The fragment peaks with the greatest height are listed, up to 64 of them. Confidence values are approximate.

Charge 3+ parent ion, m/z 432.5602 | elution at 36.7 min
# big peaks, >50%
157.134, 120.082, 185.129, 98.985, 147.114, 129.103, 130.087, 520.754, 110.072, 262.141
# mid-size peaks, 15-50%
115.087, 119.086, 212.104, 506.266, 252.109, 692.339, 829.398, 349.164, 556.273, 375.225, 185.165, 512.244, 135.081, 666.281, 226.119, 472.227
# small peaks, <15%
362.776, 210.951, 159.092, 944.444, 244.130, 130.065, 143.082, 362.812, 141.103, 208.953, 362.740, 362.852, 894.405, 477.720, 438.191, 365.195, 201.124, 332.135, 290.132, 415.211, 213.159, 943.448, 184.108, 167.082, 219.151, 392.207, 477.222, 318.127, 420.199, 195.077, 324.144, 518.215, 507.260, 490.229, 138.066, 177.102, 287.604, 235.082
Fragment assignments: 147.114 = y_1 +K, 262.141 = y_2 +D, 375.225 = y_3 +L, 506.266 = y_4 +M, 692.339 = y_5 +W, 829.398 = y_6 +H, 415.211 = y_6(2+), 943.448 = y_7 +N, 472.227 = y_7(2+), 520.754 = y_8(2+) +P, 556.273 = y_9(2+) +A, 185.129 = b_2 +LA, 129.103 = y_1-18, 130.087 = y_1-17, 244.130 = y_2-18, 512.244 = y_8-17(2+), 157.134 = a_2, 115.087 = internal-AA-28, 143.082 = internal-AA, 184.108 = internal-PN-28, 212.104 = internal-PN, 252.109 = internal-NH, 290.132 = internal-WM-28, 318.127 = internal-WM, 324.144 = internal-HW, 349.164 = internal-PNH, 420.199 = internal-APNH, 438.191 = internal-NHW, 666.281 = internal-PNHWM, 110.072 = imm. H, 159.092 = imm. W
Potential peptides:
  LAAPNHWMLDK - near certain, 99%
PTMs: none | Chemical formula: C59H90N16O15S | Calculated mass: 1294.6492 Da | Bonds covered: 9 of 10 | Neutral mass: 1294.659 Da | Stretches of unproven order: L1-A2

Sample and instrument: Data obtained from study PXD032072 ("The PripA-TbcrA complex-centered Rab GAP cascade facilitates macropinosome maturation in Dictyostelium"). The sample was obtained from Dictyostelium discoideum. The proteins were cleaved with trypsin. Fragmentation was carried out by HCD, with Q Exactive as the instrument.